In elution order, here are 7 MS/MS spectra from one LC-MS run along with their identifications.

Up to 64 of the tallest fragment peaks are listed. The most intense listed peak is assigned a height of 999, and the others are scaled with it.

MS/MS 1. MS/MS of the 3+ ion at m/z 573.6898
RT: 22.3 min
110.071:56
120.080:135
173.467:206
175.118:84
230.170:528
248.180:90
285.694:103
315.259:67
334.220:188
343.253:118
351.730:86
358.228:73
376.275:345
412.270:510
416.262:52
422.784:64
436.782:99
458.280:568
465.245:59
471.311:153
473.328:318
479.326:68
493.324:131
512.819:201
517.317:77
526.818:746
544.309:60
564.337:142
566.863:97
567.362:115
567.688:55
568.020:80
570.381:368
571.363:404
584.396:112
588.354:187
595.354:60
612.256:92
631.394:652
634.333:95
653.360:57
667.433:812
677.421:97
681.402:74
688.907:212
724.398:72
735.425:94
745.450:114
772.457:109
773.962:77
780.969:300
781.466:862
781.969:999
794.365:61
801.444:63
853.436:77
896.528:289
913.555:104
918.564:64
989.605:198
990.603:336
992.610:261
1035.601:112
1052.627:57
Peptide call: (tmt)-LDLPLDRPPPK(tmt) - 0.99
Mass error: -1.2 ppm
Share of listed intensity explained: 50%
Organism: Chaetomium thermophilum
Residues the ladder does not order: P4-D6
Peak assignments:
110.071:56 = unassigned
120.080:135 = unassigned
173.467:206 = unassigned
175.118:84 = unassigned
230.170:528 = intact tag
248.180:90 = unassigned
285.694:103 = y3^2
315.259:67 = a1
334.220:188 = y4^2
343.253:118 = b1
351.730:86 = unassigned
358.228:73 = unassigned
376.275:345 = y1
412.270:510 = y5^2
416.262:52 = unassigned
422.784:64 = unassigned
436.782:99 = unassigned
458.280:568 = b2
465.245:59 = unassigned
471.311:153 = unassigned
473.328:318 = y2
479.326:68 = unassigned
493.324:131 = unassigned
512.819:201 = unassigned
517.317:77 = y7-18^2
526.818:746 = b7^2
544.309:60 = unassigned
564.337:142 = unassigned
566.863:97 = unassigned
567.362:115 = unassigned
567.688:55 = p-18^3
568.020:80 = p-18^3 13C
570.381:368 = y3
571.363:404 = b3
584.396:112 = unassigned
588.354:187 = unassigned
595.354:60 = unassigned
612.256:92 = unassigned
631.394:652 = y9^2
634.333:95 = unassigned
653.360:57 = unassigned
667.433:812 = y4
677.421:97 = unassigned
681.402:74 = unassigned
688.907:212 = y10^2
724.398:72 = unassigned
735.425:94 = unassigned
745.450:114 = unassigned
772.457:109 = unassigned
773.962:77 = unassigned
780.969:300 = unassigned
781.466:862 = unassigned
781.969:999 = unassigned
794.365:61 = unassigned
801.444:63 = unassigned
853.436:77 = unassigned
896.528:289 = b6
913.555:104 = unassigned
918.564:64 = unassigned
989.605:198 = unassigned
990.603:336 = unassigned
992.610:261 = unassigned
1035.601:112 = b7-17
1052.627:57 = b7

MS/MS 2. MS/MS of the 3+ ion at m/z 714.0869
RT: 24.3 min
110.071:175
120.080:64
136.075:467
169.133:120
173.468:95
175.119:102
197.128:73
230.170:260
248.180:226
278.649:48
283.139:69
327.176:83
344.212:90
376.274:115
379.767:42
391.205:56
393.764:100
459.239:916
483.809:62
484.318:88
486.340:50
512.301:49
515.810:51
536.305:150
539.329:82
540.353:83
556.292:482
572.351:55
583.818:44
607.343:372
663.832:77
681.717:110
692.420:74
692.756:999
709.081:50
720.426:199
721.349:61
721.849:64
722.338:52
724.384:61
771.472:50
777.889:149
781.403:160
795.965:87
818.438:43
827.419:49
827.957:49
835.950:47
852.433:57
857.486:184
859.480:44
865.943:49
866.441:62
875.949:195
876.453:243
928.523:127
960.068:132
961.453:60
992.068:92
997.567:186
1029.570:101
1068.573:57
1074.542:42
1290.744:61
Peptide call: (tmt)-QAK(tmt)PM(ox)LPEVGELVVR - 0.90
Mass error: -4.8 ppm
Share of listed intensity explained: 22%
Organism: Chaetomium thermophilum
Residues the ladder does not order: Q1-K3, P4-M5, P7-E8, V9-E11, L12-V14
Peak assignments:
110.071:175 = unassigned
120.080:64 = unassigned
136.075:467 = unassigned
169.133:120 = unassigned
173.468:95 = unassigned
175.119:102 = y1
197.128:73 = unassigned
230.170:260 = intact tag
248.180:226 = unassigned
278.649:48 = unassigned
283.139:69 = unassigned
327.176:83 = unassigned
344.212:90 = unassigned
376.274:115 = unassigned
379.767:42 = unassigned
391.205:56 = unassigned
393.764:100 = b3^2
459.239:916 = unassigned
483.809:62 = unassigned
484.318:88 = unassigned
486.340:50 = y4
512.301:49 = unassigned
515.810:51 = b5^2
536.305:150 = unassigned
539.329:82 = unassigned
540.353:83 = unassigned
556.292:482 = unassigned
572.351:55 = b6^2
583.818:44 = unassigned
607.343:372 = unassigned
663.832:77 = unassigned
681.717:110 = unassigned
692.420:74 = unassigned
692.756:999 = p-64^3
709.081:50 = unassigned
720.426:199 = unassigned
721.349:61 = unassigned
721.849:64 = unassigned
722.338:52 = unassigned
724.384:61 = unassigned
771.472:50 = y7
777.889:149 = unassigned
781.403:160 = unassigned
795.965:87 = unassigned
818.438:43 = unassigned
827.419:49 = unassigned
827.957:49 = b11^2
835.950:47 = unassigned
852.433:57 = unassigned
857.486:184 = unassigned
859.480:44 = unassigned
865.943:49 = unassigned
866.441:62 = unassigned
875.949:195 = unassigned
876.453:243 = unassigned
928.523:127 = unassigned
960.068:132 = unassigned
961.453:60 = unassigned
992.068:92 = unassigned
997.567:186 = y9
1029.570:101 = unassigned
1068.573:57 = unassigned
1074.542:42 = unassigned
1290.744:61 = y12-64

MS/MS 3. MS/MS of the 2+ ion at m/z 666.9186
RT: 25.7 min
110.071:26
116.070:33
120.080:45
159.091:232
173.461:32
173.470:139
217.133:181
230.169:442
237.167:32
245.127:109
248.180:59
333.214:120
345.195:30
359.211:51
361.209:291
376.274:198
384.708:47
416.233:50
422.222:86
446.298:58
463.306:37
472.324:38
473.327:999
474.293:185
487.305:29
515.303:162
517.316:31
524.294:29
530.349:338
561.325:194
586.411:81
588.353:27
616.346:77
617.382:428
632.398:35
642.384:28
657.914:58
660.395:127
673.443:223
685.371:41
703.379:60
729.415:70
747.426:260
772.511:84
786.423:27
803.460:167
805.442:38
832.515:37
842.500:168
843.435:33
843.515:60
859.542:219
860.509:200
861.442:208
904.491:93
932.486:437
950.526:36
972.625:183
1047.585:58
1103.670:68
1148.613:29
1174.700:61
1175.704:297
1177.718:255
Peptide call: (tmt)-MISVSLPK(tmt) - 0.99
Mass error: -1.9 ppm
Share of listed intensity explained: 50%
Organism: Chaetomium thermophilum
Residues the ladder does not order: none
Peak assignments:
110.071:26 = unassigned
116.070:33 = unassigned
120.080:45 = unassigned
159.091:232 = unassigned
173.461:32 = unassigned
173.470:139 = unassigned
217.133:181 = unassigned
230.169:442 = intact tag
237.167:32 = unassigned
245.127:109 = unassigned
248.180:59 = unassigned
333.214:120 = a1
345.195:30 = unassigned
359.211:51 = unassigned
361.209:291 = b1
376.274:198 = y1
384.708:47 = unassigned
416.233:50 = unassigned
422.222:86 = unassigned
446.298:58 = a2
463.306:37 = unassigned
472.324:38 = unassigned
473.327:999 = y2
474.293:185 = b2
487.305:29 = unassigned
515.303:162 = unassigned
517.316:31 = unassigned
524.294:29 = unassigned
530.349:338 = unassigned
561.325:194 = b3
586.411:81 = y3
588.353:27 = unassigned
616.346:77 = unassigned
617.382:428 = unassigned
632.398:35 = a4
642.384:28 = b4-18
657.914:58 = p-18^2
660.395:127 = b4
673.443:223 = y4
685.371:41 = unassigned
703.379:60 = unassigned
729.415:70 = b5-18
747.426:260 = b5
772.511:84 = y5
786.423:27 = unassigned
803.460:167 = unassigned
805.442:38 = unassigned
832.515:37 = a6
842.500:168 = b6-18
843.435:33 = unassigned
843.515:60 = unassigned
859.542:219 = y6
860.509:200 = b6
861.442:208 = unassigned
904.491:93 = unassigned
932.486:437 = unassigned
950.526:36 = unassigned
972.625:183 = y7
1047.585:58 = unassigned
1103.670:68 = unassigned
1148.613:29 = unassigned
1174.700:61 = unassigned
1175.704:297 = unassigned
1177.718:255 = unassigned

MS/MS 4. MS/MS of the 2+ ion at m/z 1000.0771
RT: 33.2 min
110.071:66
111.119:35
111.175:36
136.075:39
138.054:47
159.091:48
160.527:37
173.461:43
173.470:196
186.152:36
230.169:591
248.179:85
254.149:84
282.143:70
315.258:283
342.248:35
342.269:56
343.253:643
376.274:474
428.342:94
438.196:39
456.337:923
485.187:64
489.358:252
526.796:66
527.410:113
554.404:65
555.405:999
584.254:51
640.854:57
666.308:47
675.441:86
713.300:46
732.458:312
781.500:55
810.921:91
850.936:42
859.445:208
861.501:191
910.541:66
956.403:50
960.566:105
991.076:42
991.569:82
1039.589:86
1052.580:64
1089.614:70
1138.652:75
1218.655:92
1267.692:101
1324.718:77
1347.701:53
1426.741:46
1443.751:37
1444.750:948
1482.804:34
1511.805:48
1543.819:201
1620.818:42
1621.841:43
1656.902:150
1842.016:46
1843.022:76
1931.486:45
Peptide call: (tmt)-IIVPEEEVEGWIK(tmt) - 0.99
Mass error: -2.3 ppm
Share of listed intensity explained: 79%
Organism: Chaetomium thermophilum
Residues the ladder does not order: none
Peak assignments:
110.071:66 = unassigned
111.119:35 = unassigned
111.175:36 = unassigned
136.075:39 = unassigned
138.054:47 = unassigned
159.091:48 = immonium W
160.527:37 = unassigned
173.461:43 = unassigned
173.470:196 = unassigned
186.152:36 = unassigned
230.169:591 = intact tag
248.179:85 = unassigned
254.149:84 = unassigned
282.143:70 = unassigned
315.258:283 = a1
342.248:35 = unassigned
342.269:56 = unassigned
343.253:643 = b1
376.274:474 = y1
428.342:94 = a2
438.196:39 = unassigned
456.337:923 = b2
485.187:64 = int(PEEE)
489.358:252 = y2
526.796:66 = unassigned
527.410:113 = a3
554.404:65 = unassigned
555.405:999 = b3
584.254:51 = int(PEEEV)
640.854:57 = unassigned
666.308:47 = unassigned
675.441:86 = y3
713.300:46 = int(PEEEVE)
732.458:312 = y4
781.500:55 = b5
810.921:91 = unassigned
850.936:42 = unassigned
859.445:208 = unassigned
861.501:191 = y5
910.541:66 = b6
956.403:50 = unassigned
960.566:105 = y6
991.076:42 = p-18^2
991.569:82 = p-17^2
1039.589:86 = b7
1052.580:64 = unassigned
1089.614:70 = y7
1138.652:75 = b8
1218.655:92 = y8
1267.692:101 = b9
1324.718:77 = b10
1347.701:53 = y9
1426.741:46 = y10-18
1443.751:37 = unassigned
1444.750:948 = y10
1482.804:34 = unassigned
1511.805:48 = unassigned
1543.819:201 = y11
1620.818:42 = unassigned
1621.841:43 = unassigned
1656.902:150 = y12
1842.016:46 = unassigned
1843.022:76 = unassigned
1931.486:45 = unassigned

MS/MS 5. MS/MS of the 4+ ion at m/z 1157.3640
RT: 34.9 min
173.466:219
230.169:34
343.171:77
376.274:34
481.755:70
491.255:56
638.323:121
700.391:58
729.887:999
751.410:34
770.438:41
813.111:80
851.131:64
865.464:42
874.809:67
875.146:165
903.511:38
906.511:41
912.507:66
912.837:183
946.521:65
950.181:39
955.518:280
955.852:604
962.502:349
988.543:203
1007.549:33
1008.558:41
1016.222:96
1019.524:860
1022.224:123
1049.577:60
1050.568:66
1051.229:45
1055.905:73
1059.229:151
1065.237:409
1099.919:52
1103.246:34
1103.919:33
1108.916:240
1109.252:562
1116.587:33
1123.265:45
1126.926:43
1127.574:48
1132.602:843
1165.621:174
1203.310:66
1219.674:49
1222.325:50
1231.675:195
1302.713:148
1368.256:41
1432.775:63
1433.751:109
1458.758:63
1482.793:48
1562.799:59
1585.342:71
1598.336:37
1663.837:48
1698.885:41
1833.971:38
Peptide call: (ac)-SGRPTLLRPPPEDPNK(tmt)APIENALEVTEMAVLGPNIFTNTR - 0.99
Mass error: -4.5 ppm
Share of listed intensity explained: 83%
Organism: Chaetomium thermophilum
Residues the ladder does not order: S1-R3, P4-D13, P14-A17, P18-E20, P33-N34, T37-R40
Peak assignments:
173.466:219 = unassigned
230.169:34 = intact tag
343.171:77 = b3
376.274:34 = unassigned
481.755:70 = y8^2
491.255:56 = y4
638.323:121 = y5
700.391:58 = unassigned
729.887:999 = b13^2
751.410:34 = y6
770.438:41 = unassigned
813.111:80 = b20^3
851.131:64 = b21^3
865.464:42 = unassigned
874.809:67 = b22^3
875.146:165 = b22^3 13C
903.511:38 = unassigned
906.511:41 = b8-17
912.507:66 = b23^3
912.837:183 = b23^3 13C
946.521:65 = unassigned
950.181:39 = unassigned
955.518:280 = b24^3
955.852:604 = b24^3 13C
962.502:349 = y8
988.543:203 = b25^3
1007.549:33 = unassigned
1008.558:41 = unassigned
1016.222:96 = unassigned
1019.524:860 = y9
1022.224:123 = b26^3
1049.577:60 = b17^2
1050.568:66 = unassigned
1051.229:45 = unassigned
1055.905:73 = unassigned
1059.229:151 = unassigned
1065.237:409 = b27^3
1099.919:52 = unassigned
1103.246:34 = unassigned
1103.919:33 = unassigned
1108.916:240 = b28^3
1109.252:562 = b28^3 13C
1116.587:33 = unassigned
1123.265:45 = unassigned
1126.926:43 = unassigned
1127.574:48 = unassigned
1132.602:843 = y10
1165.621:174 = b30^3
1203.310:66 = b31^3
1219.674:49 = unassigned
1222.325:50 = b32^3
1231.675:195 = y11
1302.713:148 = y12
1368.256:41 = b23^2
1432.775:63 = b24^2
1433.751:109 = y13
1458.758:63 = b13
1482.793:48 = unassigned
1562.799:59 = y14
1585.342:71 = unassigned
1598.336:37 = unassigned
1663.837:48 = y15
1698.885:41 = unassigned
1833.971:38 = unassigned

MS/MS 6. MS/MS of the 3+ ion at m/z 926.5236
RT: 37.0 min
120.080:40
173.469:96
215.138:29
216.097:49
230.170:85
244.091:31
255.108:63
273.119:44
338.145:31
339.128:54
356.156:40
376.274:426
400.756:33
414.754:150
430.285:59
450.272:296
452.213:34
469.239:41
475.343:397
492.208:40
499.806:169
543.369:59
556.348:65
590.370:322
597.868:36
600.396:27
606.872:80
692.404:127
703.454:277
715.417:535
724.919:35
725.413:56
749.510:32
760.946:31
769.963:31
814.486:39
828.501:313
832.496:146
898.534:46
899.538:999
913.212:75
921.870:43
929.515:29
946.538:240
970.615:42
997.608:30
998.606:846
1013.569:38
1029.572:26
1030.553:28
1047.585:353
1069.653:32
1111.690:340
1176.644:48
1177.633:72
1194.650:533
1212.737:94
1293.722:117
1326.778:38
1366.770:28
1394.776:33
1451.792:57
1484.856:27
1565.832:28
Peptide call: (tmt)-SILGDIAVLTNGTVFTNELDVK(tmt) - 0.99
Mass error: -5.0 ppm
Share of listed intensity explained: 80%
Organism: Chaetomium thermophilum
Residues the ladder does not order: S1-I2
Peak assignments:
120.080:40 = immonium F
173.469:96 = unassigned
215.138:29 = int(LT)
216.097:49 = int(TN)
230.170:85 = intact tag
244.091:31 = int(NE)
255.108:63 = int(TNG-18)
273.119:44 = int(TNG)
338.145:31 = unassigned
339.128:54 = unassigned
356.156:40 = unassigned
376.274:426 = y1
400.756:33 = unassigned
414.754:150 = unassigned
430.285:59 = b2
450.272:296 = unassigned
452.213:34 = unassigned
469.239:41 = unassigned
475.343:397 = y2
492.208:40 = int(FTNE)
499.806:169 = unassigned
543.369:59 = b3
556.348:65 = unassigned
590.370:322 = y3
597.868:36 = unassigned
600.396:27 = b4
606.872:80 = unassigned
692.404:127 = unassigned
703.454:277 = y4
715.417:535 = b5
724.919:35 = unassigned
725.413:56 = unassigned
749.510:32 = unassigned
760.946:31 = unassigned
769.963:31 = unassigned
814.486:39 = y5-18
828.501:313 = b6
832.496:146 = y5
898.534:46 = unassigned
899.538:999 = b7
913.212:75 = unassigned
921.870:43 = unassigned
929.515:29 = y6-17
946.538:240 = y6
970.615:42 = a8
997.608:30 = unassigned
998.606:846 = b8
1013.569:38 = unassigned
1029.572:26 = y7-18
1030.553:28 = y7-17
1047.585:353 = y7
1069.653:32 = unassigned
1111.690:340 = b9
1176.644:48 = y8-18
1177.633:72 = y8-17
1194.650:533 = y8
1212.737:94 = b10
1293.722:117 = y9
1326.778:38 = b11
1366.770:28 = b12-17
1394.776:33 = y10
1451.792:57 = y11
1484.856:27 = b13
1565.832:28 = y12

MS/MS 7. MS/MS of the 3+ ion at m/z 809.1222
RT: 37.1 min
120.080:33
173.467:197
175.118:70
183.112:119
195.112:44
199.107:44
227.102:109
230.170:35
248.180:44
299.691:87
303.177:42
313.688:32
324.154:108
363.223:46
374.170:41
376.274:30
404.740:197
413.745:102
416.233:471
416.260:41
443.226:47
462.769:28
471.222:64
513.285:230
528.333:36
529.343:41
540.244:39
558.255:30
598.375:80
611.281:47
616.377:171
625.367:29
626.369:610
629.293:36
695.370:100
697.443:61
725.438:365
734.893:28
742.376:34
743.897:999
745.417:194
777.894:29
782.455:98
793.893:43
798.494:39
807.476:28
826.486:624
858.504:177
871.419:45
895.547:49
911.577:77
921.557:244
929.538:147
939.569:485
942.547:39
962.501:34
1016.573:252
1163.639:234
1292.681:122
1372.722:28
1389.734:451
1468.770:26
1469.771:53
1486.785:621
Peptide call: (tmt)-ADPIVTLPPEFSALESLLQR - 0.99
Mass error: -0.8 ppm
Share of listed intensity explained: 83%
Organism: Chaetomium thermophilum
Residues the ladder does not order: A1-D2
Peak assignments:
120.080:33 = immonium F
173.467:197 = unassigned
175.118:70 = y1
183.112:119 = unassigned
195.112:44 = int(PP)
199.107:44 = int(PE-28)
227.102:109 = int(PE)
230.170:35 = intact tag
248.180:44 = unassigned
299.691:87 = unassigned
303.177:42 = y2
313.688:32 = unassigned
324.154:108 = int(PPE)
363.223:46 = unassigned
374.170:41 = int(PEF)
376.274:30 = unassigned
404.740:197 = unassigned
413.745:102 = unassigned
416.233:471 = b2
416.260:41 = y3
443.226:47 = unassigned
462.769:28 = unassigned
471.222:64 = int(PPEF)
513.285:230 = b3
528.333:36 = unassigned
529.343:41 = y4
540.244:39 = unassigned
558.255:30 = int(PPEFS)
598.375:80 = a4
611.281:47 = unassigned
616.377:171 = y5
625.367:29 = unassigned
626.369:610 = b4
629.293:36 = int(PPEFSA)
695.370:100 = y12^2
697.443:61 = a5
725.438:365 = b5
734.893:28 = y13-18^2
742.376:34 = unassigned
743.897:999 = y13^2
745.417:194 = y6
777.894:29 = unassigned
782.455:98 = unassigned
793.893:43 = unassigned
798.494:39 = a6
807.476:28 = unassigned
826.486:624 = b6
858.504:177 = y7
871.419:45 = unassigned
895.547:49 = unassigned
911.577:77 = a7
921.557:244 = b7-18
929.538:147 = y8
939.569:485 = b7
942.547:39 = unassigned
962.501:34 = unassigned
1016.573:252 = y9
1163.639:234 = y10
1292.681:122 = y11
1372.722:28 = unassigned
1389.734:451 = y12
1468.770:26 = y13-18
1469.771:53 = y13-17
1486.785:621 = y13

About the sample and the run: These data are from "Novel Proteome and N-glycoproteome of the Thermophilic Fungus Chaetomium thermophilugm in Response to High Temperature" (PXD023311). Species sampled: Thermochaetoides thermophila. Experimental condition: strain: CGMCC 3.17990; material: mycelium; medium: CCM medium; time: 3 days growth; temperature: 30, 50 and 55 °C mixed in one TMT set; fraction: 12. Cleavage enzyme: trypsin. Instrument: Q Exactive Plus (fragmentation by HCD).